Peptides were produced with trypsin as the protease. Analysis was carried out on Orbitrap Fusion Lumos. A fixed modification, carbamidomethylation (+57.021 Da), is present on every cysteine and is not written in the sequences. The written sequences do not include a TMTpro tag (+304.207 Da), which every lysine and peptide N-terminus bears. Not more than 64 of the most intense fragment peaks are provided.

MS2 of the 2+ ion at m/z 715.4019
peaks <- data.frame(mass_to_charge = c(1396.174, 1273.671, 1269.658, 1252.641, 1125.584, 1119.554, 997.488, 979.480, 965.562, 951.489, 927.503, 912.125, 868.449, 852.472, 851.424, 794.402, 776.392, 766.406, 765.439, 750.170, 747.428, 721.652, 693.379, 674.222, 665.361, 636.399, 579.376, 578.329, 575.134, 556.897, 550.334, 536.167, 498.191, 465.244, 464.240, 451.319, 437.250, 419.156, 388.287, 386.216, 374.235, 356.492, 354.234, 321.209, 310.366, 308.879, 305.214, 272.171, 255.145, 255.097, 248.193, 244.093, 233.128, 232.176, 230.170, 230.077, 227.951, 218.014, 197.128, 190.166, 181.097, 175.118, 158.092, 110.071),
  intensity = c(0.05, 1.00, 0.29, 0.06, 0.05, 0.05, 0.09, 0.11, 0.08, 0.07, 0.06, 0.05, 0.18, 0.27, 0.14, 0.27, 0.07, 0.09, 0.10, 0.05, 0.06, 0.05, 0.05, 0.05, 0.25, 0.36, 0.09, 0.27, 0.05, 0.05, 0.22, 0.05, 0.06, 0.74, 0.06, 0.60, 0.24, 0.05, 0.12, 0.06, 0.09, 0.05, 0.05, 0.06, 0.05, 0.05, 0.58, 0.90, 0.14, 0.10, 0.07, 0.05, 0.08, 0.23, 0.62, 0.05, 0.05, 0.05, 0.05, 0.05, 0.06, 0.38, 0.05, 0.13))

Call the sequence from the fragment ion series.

A precursor at m/z 715.4019 with charge 2+ means a neutral mass of 1428.789 Da.

y ions read from the C-terminal end; the starting point is water plus a proton (19.018):
y1 451.319: +432.301 = K(+304.21)
y2 579.376: +128.057 = Q
y3 636.399: +57.023 = G
y4 765.439: +129.040 = E
y5 852.472: +87.033 = S
y6 965.562: +113.090 = L/I
Going from the last y ion to the whole peptide (MH+): 464.23 = C(+57.02) with the terminal +304.21

b series, read from the N-terminus, beginning at a proton (1.007):
b1 465.244: +464.237 = C(+57.02) with the terminal +304.21
b2 578.329: +113.085 = L/I
b3 665.361: +87.032 = S
b4 794.402: +129.041 = E
b5 851.424: +57.022 = G
b6 979.480: +128.056 = Q
MH+ less water exceeds the last b ion by 432.31, corresponding to K(+304.21)

The assignment is CISEGQK, and calculation gives its mass as 1428.789 Da. The masses do not tell L from I, so that choice is not read from the ladders.

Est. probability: 99%
Annotation: 451.319 is y(1) | 579.376 is y(2) | 636.399 is y(3) | 765.439 is y(4) | 852.472 is y(5) | 965.562 is y(6) | 465.244 is b(1) | 578.329 is b(2) | 665.361 is b(3) | 794.402 is b(4) | 851.424 is b(5) | 979.480 is b(6) | 747.428 is y(4)-H2O | 776.392 is b(4)-H2O | 437.250 is a(1) | 550.334 is a(2) | 766.406 is a(4) | 951.489 is a(6) | 305.214 is intact tag